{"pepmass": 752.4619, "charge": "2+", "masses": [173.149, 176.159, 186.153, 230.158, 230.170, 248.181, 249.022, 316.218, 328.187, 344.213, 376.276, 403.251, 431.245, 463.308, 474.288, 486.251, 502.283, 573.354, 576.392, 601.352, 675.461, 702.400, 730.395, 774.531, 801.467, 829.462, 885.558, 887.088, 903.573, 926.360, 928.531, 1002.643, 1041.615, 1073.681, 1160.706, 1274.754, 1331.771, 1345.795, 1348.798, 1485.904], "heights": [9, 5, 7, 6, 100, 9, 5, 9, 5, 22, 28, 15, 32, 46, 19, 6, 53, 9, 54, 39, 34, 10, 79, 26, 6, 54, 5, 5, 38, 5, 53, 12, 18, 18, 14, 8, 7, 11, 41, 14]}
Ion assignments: 230.170 [cleaved tag], 316.218 [a1], 328.187 [VEV internal], 344.213 [b1], 376.276 [y1], 403.251 [a2], 431.245 [b2], 463.308 [y2], 474.288 [a3], 502.283 [b3], 573.354 [a4], 576.392 [y3], 601.352 [b4], 675.461 [y4], 702.400 [a5], 730.395 [b5], 774.531 [y5], 801.467 [a6], 829.462 [b6], 885.558 [y6-H2O], 903.573 [y6], 928.531 [b7], 1002.643 [y7], 1041.615 [b8], 1073.681 [y8], 1160.706 [y9]
Possible sequences:
1. (+229.16)-NSAVEVVLSK(+229.16)	0.99
Modified residues: a TMT 6/10/11-plex tag on the N-terminus and a TMT 6/10/11-plex tag on K10; Share of listed intensity explained: 85%; Cleavages seen: 9 of 9; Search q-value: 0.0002; From protein: Nesprin-2 (SYNE2, A0A8C0PFU1); Protein's organism: Canis lupus; Neutral mass: 1502.909 Da; Residues whose order the peaks leave open: none

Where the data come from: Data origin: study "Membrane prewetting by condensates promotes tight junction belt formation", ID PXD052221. The sample originates from Canis lupus familiaris. Sample conditions: strain: MDCK-II. Protease: trypsin. Instrument: Orbitrap Fusion Lumos.